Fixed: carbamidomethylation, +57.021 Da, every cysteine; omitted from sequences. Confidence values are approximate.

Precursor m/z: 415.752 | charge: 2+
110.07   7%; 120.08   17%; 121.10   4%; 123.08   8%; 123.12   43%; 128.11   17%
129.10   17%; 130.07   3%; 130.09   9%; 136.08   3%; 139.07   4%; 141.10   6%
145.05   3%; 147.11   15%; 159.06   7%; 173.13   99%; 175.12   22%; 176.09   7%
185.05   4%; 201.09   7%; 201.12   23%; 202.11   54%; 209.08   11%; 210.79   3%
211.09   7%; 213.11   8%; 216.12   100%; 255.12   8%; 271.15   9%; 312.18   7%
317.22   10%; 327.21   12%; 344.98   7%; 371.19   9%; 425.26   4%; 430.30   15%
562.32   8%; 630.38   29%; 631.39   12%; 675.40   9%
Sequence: SLAELGLK (very likely, 95%)
Calculated monoisotopic mass: 829.4909 Da
Matched intensity: 35%
Backbone bonds with an ion: 4 of 7
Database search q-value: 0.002
From protein: Large ribosomal subunit protein bL12 C-terminal domain-containing protein (PHATRDRAFT_35513, B7FZM3)
Residues: 188-195
Taxon: Phaeodactylum tricornutum
Assigned peaks:
110.07   7% unknown; 120.08   17% unknown; 121.10   4% unknown; 123.08   8% unknown; 123.12   43% unknown; 128.11   17% unknown
129.10   17% y1-H2O; 130.07   3% unknown; 130.09   9% y1-NH3; 136.08   3% unknown; 139.07   4% unknown; 141.10   6% unknown
145.05   3% unknown; 147.11   15% y1; 159.06   7% unknown; 173.13   99% a2; 175.12   22% unknown; 176.09   7% unknown
185.05   4% unknown; 201.09   7% unknown; 201.12   23% b2; 202.11   54% unknown; 209.08   11% unknown; 210.79   3% unknown
211.09   7% unknown; 213.11   8% unknown; 216.12   100% unknown; 255.12   8% unknown; 271.15   9% unknown; 312.18   7% unknown
317.22   10% y3; 327.21   12% unknown; 344.98   7% unknown; 371.19   9% int AELG; 425.26   4% unknown; 430.30   15% y4
562.32   8% unknown; 630.38   29% y6; 631.39   12% unknown; 675.40   9% unknown

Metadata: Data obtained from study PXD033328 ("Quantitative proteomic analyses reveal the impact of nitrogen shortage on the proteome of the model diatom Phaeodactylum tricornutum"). The sample under study is from Phaeodactylum tricornutum. Experimental condition: strain: Pt1 CCMP2561; material: cells; time: 7 days. The protease here was trypsin. MS instrument: Q Exactive HF | fragmentation: HCD.